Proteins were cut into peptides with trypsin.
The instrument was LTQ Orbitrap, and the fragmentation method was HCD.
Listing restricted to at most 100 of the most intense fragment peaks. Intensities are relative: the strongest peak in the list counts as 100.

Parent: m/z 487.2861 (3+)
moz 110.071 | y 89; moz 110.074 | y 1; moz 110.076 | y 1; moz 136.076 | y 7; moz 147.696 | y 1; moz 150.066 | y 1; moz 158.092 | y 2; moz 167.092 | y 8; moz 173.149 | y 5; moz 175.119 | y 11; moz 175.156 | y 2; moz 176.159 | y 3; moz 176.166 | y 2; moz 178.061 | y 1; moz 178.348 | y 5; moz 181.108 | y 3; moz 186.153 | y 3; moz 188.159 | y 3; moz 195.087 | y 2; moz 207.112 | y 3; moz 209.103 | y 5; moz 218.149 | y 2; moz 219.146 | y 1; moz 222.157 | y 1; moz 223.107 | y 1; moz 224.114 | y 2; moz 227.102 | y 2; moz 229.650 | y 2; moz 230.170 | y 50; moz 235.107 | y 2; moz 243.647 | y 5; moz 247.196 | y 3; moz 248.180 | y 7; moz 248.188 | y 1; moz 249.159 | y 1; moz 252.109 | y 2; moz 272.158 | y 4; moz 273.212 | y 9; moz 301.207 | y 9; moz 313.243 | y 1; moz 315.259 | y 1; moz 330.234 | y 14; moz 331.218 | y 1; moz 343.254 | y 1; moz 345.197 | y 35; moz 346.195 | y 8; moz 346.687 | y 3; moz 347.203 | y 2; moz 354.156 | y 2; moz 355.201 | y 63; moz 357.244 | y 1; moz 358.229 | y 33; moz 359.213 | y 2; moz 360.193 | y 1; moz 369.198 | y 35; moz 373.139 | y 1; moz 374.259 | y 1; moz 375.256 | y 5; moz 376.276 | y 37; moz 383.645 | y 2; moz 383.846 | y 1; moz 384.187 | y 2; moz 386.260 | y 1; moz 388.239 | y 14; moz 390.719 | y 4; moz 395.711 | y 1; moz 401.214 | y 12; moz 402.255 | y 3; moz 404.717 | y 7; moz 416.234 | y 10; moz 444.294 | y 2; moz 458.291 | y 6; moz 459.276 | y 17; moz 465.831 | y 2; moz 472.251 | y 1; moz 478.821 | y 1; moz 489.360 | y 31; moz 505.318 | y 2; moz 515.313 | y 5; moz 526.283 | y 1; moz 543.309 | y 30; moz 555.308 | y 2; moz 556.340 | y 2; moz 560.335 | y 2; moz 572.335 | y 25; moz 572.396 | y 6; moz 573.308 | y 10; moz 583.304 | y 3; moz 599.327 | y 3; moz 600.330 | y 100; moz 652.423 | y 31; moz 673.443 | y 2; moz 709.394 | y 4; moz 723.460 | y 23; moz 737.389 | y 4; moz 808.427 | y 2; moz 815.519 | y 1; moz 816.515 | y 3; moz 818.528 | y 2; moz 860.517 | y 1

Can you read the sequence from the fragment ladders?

Since the precursor at m/z 487.2861 has charge 3+, its neutral mass is 1458.836 Da.

y ladder as read from the C-terminus, with water plus a proton (19.018) as the base:
y1 376.276: +357.258 = K(+229.16)
y2 489.360: +113.084 = L/I
y3 652.423: +163.063 = Y
y4 723.460: +71.037 = A
y5 860.517: +137.057 = H
The gap from the last y ion to the whole peptide (MH+) is 599.33, which corresponds to an unread stretch

Reading the b ions from the N-terminus, with a proton (1.007) as the start:
b1 301.207: +300.200 = A with the terminal +229.16
b2 358.229: +57.022 = G
b4 543.309: +185.080 = a mass that would fit A + N, or G + Q
b5 600.330: +57.021 = G
b6 737.389: +137.059 = H
b7 808.427: +71.038 = A
How far from the last b ion to MH+ minus water? 633.41 = an unread stretch

These steps get as far as (tmt)-AG{185.080}GHAYLK(tmt), leaving the gaps open. Mass does not tell L from I, so L stands for either.

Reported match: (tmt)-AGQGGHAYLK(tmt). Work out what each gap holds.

185.080: QG, 185.080 by calculation
Calculated mass 1458.835 Da; observed 1458.836 Da.

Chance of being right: 99%
Matched peaks:
- b5, 600.33
- imm(H), 110.07
- tag ion, 230.17
- y1, 376.28
- b6^2, 369.20
- b2, 358.23
- y2, 489.36
- y3, 652.42
- b4, 543.31
- a5, 572.34
- y4, 723.46
- y6^2, 459.28
- a2, 330.23
- a1, 273.21
- b1, 301.21
- internal GH-CO, 167.09
- b7^2, 404.72
- imm(Y), 136.08
- a3, 458.29
- internal HA, 209.10
- a4, 515.31
- a6, 709.39
- b6, 737.39
- internal HA-CO, 181.11
- b5-NH3, 583.30
- internal AY-CO, 207.11
- internal AY, 235.11
- internal GGH, 252.11
- internal GH, 195.09
- b7, 808.43
- b6-H2O^2, 360.19
- b4-NH3, 526.28
- y5, 860.52
- b7-H2O^2, 395.71